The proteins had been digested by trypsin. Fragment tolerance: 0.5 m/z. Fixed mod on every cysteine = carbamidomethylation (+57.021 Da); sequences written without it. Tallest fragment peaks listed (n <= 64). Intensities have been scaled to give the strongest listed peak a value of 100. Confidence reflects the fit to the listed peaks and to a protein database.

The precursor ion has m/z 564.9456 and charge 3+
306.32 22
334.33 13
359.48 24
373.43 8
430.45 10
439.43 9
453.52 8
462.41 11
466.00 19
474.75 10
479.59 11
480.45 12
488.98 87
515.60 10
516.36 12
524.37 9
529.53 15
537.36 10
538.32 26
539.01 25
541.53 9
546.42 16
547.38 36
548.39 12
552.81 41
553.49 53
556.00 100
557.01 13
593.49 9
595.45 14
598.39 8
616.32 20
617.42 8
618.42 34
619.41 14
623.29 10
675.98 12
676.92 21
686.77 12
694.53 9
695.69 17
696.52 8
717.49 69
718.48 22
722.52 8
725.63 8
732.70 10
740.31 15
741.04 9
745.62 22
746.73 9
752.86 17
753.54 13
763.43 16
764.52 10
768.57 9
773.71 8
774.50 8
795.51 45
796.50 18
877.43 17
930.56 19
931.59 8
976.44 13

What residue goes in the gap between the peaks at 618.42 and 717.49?
The difference is 99.07, which corresponds to valine (V), residue mass 99.07.

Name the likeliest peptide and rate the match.
1) STDPNTFNVVEWVGK | 0.99

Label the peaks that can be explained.
373.43 [b7-H2O^2+], 439.43 [b8^2+], 466.00 [y8^2+], 488.98 [b9^2+], 538.32 [b10^2+], 616.32 [b6], 617.42 [b6 iso1], 618.42 [y5], 619.41 [y5 iso1], 695.69 [y12^2+ or b12^2+], 717.49 [y6], 718.48 [y6 iso1], 745.62 [b13^2+], 752.86 [y13^2+], 763.43 [b7], 764.52 [b7 iso1], 877.43 [b8], 930.56 [y8], 931.59 [y8 iso1], 976.44 [b9]

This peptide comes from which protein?
NAD(P)H oxidase (H2O2-forming) (CGI_10025370, K1REJ8), residues 632 to 646 (other genes whose proteins hold it: 1).

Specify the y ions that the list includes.
y5, y6, y8 and y13.